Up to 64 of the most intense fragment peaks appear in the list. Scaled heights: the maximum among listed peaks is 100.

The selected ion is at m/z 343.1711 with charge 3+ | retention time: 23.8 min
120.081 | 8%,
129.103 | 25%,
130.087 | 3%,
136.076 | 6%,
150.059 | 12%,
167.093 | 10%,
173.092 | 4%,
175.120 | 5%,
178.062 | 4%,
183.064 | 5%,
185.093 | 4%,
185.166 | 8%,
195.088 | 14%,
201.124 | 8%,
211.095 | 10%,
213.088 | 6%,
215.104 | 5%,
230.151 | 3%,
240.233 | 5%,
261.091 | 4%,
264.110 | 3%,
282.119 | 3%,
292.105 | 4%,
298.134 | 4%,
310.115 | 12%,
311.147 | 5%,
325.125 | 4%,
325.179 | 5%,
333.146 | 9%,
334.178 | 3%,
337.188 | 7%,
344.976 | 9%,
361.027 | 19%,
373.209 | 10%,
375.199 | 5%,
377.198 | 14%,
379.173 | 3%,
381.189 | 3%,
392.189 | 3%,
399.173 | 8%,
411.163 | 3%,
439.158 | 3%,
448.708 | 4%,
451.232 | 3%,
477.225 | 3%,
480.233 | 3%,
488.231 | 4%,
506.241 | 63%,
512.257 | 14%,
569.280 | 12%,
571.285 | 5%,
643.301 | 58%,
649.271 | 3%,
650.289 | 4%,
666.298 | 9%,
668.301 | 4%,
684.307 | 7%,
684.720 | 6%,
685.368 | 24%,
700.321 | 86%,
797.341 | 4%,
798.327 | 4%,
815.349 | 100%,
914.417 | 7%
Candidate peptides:
1. IVDGHERAM (prob. 99%)
Modified residues: none | Molecular formula: C42H70N14O14S | Calculated mass: 1026.4917 Da | Precursor error: -0.2 ppm | Explained intensity: 58% | Neutral mass: 1026.491 Da | Order taken from the database: R7-A8
Peak annotations:
150.059 → y1
377.198 → y3
506.241 → y4
643.301 → y5
700.321 → y6
815.349 → y7
914.417 → y8
488.231 → y4-H2O
797.341 → y7-H2O
798.327 → y7-NH3
399.173 → y7-H2O++
448.708 → y8-H2O++
185.166 → a2
167.093 → internal-GH-CO
195.088 → internal-GH
215.104 → internal-VD
310.115 → internal-DGH
439.158 → internal-DGHE
480.233 → internal-GHER

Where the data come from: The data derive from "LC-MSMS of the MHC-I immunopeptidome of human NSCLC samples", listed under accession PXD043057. Origin (species): Homo sapiens. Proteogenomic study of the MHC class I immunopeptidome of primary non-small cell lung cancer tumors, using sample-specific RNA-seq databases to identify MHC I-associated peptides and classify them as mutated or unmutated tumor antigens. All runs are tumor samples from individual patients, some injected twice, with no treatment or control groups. Recorded for this sample: material: lung tumor tissue; clinical group: non-small cell lung carcinoma; extract: MHC class I immunoprecipitation (W6/32), eluted peptides. Measurement was carried out with no protease digestion. Instrument = orbitrap.